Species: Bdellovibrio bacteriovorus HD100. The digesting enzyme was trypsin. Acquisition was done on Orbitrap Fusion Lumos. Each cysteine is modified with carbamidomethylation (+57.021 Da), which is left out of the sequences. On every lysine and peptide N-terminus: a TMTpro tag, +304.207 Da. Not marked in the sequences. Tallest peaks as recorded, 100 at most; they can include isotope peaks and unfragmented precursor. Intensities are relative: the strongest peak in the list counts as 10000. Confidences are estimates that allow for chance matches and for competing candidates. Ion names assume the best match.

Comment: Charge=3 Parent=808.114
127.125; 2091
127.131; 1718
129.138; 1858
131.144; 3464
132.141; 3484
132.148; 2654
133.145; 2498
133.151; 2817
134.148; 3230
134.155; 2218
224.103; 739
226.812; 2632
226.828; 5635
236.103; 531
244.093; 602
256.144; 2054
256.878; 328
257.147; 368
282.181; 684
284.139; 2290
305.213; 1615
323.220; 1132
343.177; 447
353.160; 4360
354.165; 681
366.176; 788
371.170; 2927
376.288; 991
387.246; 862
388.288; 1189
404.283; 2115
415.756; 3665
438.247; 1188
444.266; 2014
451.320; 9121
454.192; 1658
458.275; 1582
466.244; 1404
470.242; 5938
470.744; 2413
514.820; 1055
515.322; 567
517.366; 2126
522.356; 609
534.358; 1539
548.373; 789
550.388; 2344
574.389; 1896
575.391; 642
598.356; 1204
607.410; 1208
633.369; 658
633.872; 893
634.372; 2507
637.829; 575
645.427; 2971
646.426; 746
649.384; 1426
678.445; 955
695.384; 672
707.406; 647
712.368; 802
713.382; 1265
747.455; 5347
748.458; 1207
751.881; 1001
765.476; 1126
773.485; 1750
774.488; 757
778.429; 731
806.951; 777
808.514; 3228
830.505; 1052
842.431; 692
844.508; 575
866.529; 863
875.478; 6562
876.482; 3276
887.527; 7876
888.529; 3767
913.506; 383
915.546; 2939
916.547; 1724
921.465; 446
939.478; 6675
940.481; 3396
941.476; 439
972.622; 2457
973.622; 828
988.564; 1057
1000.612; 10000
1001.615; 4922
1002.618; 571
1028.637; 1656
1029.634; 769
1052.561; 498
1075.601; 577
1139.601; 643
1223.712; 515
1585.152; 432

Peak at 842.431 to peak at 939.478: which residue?
Gap 97.047: proline (P), residue mass 97.053.

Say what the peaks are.
451.32	y1
598.36	y2
713.38	y3
842.43	y4
939.48	y5
470.24	y5 2+
1052.56	y6
1139.60	y7
404.28	b1
517.37	b2
574.39	b3
645.43	b4
773.49	b5
830.51	b6
887.53	b7
1000.61	b8
534.36	y2-CH4SO
649.38	y3-CH4SO
778.43	y4-CH4SO
875.48	y5-CH4SO
921.47	y5-H2O
438.25	y5-CH4SO 2+
988.56	y6-CH4SO
1075.60	y7-CH4SO
376.29	a1
972.62	a8
256.14	internal PW-CO
284.14	internal PW
353.16	internal PWS-H2O
371.17	internal PWS
305.21	intact tag
127.13	reporter
127.13	reporter
129.14	reporter
131.14	reporter
132.14	reporter
132.15	reporter
133.15	reporter
133.15	reporter
134.15	reporter
134.16	reporter
257.15	internal PW-CO iso1
354.17	internal PWS-H2O iso1
470.74	y5 2+ iso1
575.39	b3 iso1
646.43	b4 iso1
774.49	b5 iso1
876.48	y5-CH4SO iso1
888.53	b7 iso1
940.48	y5 iso1
941.48	y5 iso2
973.62	a8 iso1
1001.62	b8 iso1
1002.62	b8 iso2

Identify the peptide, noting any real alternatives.
VIGAQGGLPWSLPEDM[Oxidation]K - 0.99

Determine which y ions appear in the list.
y1, y2, y3, y4, y5, y6 and y7.

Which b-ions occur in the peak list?
b1, b2, b3, b4, b5, b6, b7 and b8.

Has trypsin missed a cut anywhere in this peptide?
Missed cleavages: none.

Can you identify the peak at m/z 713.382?
The peak at m/z 713.382 is the ion y3, which here means the last 3 residues (DMK), charge 1+.